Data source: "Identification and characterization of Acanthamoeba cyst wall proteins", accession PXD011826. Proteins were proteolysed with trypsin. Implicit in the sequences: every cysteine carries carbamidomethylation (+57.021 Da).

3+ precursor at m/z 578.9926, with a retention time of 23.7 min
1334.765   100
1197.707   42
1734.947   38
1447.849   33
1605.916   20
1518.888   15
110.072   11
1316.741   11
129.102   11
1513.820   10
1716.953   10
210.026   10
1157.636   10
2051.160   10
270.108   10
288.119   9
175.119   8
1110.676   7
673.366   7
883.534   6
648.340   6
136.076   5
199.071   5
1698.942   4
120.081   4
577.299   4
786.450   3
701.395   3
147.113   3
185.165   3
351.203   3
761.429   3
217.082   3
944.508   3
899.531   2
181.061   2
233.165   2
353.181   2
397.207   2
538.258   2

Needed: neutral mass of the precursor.
The calculation (m/z − 1.00728) × 3 returns 1733.956 Da.

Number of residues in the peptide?
Residues: 16.

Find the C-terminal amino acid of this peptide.
Arginine, R.

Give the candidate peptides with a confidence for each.
[Acetyl]-SSALHSARPLANTVIR
ID confidence: secure, 99%
Not ruled out: -

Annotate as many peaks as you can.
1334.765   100 [y12]
1197.707   42 [y11]
1734.947   38 [?]
1447.849   33 [y13]
1605.916   20 [y15]
1518.888   15 [y14]
110.072   11 [Imm-H]
1316.741   11 [?]
129.102   11 [?]
1513.820   10 [?]
1716.953   10 [?]
210.026   10 [?]
1157.636   10 [?]
2051.160   10 [?]
270.108   10 [b3-H2O]
288.119   9 [b3]
175.119   8 [y1]
1110.676   7 [y10]
673.366   7 [?]
883.534   6 [y8]
648.340   6 [?]
136.076   5 [?]
199.071   5 [b2-H2O]
1698.942   4 [?]
120.081   4 [?]
577.299   4 [?]
786.450   3 [?]
701.395   3 [?]
147.113   3 [?]
185.165   3 [?]
351.203   3 [?]
761.429   3 [?]
217.082   3 [b2]
944.508   3 [?]
899.531   2 [?]
181.061   2 [?]
233.165   2 [?]
353.181   2 [?]
397.207   2 [?]
538.258   2 [b5]

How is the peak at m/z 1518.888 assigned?
What appears at m/z 1518.888 is y14, namely the last 14 residues (ALHSARPLANTVIR), charge 1+.

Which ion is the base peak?
The ion y12 gives the peak at m/z 1334.765; it corresponds to the last 12 residues (HSARPLANTVIR), charge 1+.

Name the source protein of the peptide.
Uncharacterized protein (ACA1_040810, L8H0K0), residues 2 to 17.

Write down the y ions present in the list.
y1, y8, y10, y11, y12, y13, y14 and y15.